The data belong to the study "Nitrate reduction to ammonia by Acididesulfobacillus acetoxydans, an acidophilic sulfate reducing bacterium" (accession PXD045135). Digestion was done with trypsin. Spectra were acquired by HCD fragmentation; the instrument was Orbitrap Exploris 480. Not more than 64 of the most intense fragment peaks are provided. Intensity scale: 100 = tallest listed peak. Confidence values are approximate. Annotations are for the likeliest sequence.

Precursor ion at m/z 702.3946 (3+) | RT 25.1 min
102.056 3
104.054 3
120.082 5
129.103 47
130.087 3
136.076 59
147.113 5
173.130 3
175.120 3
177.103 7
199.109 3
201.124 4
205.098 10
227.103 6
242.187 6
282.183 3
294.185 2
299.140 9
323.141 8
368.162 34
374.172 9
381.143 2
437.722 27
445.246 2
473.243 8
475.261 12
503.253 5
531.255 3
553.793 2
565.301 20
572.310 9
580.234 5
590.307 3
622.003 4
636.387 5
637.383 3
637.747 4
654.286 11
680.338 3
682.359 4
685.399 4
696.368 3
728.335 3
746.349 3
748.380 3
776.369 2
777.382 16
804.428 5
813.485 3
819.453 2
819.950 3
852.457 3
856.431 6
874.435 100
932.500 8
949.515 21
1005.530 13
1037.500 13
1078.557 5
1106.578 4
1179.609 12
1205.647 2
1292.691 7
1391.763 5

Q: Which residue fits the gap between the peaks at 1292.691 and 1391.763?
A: The difference is 99.072, which corresponds to valine (V), residue mass 99.068.

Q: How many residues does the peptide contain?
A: It contains 18 residues.

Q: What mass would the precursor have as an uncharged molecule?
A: Evaluating 3 × (m/z − 1.00728) gives 2104.162 Da.

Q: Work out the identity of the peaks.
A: 175.120 -> y1, 636.387 -> y5, 852.457 -> y7, 949.515 -> y8, 475.261 -> y8^2+, 1078.557 -> y9, 1179.609 -> y10, 590.307 -> y10^2+, 1292.691 -> y11, 1391.763 -> y12, 819.453 -> y14^2+, 932.500 -> y16^2+, 622.003 -> y16^3+, 242.187 -> b2, 813.485 -> b7, 374.172 -> internal-PEF, 473.243 -> internal-PEFV, 572.310 -> internal-PEFVV, 685.399 -> internal-PEFVVI, 102.056 -> E immonium, 120.082 -> F immonium, 136.076 -> Y immonium, 819.950 -> y14^2+ 13C

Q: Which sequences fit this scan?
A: LKPEFVVITEPTDGKIYR
Chance of being right: 0.99
Another precursor seems to contribute: GFYYPPDPASYK/2 at m/z 702.83, with 147.113 -> y1, 205.098 -> b2, 368.162 -> b3, 565.301 -> y5, 777.382 -> y7, 874.435 -> y8, 1037.500 -> y9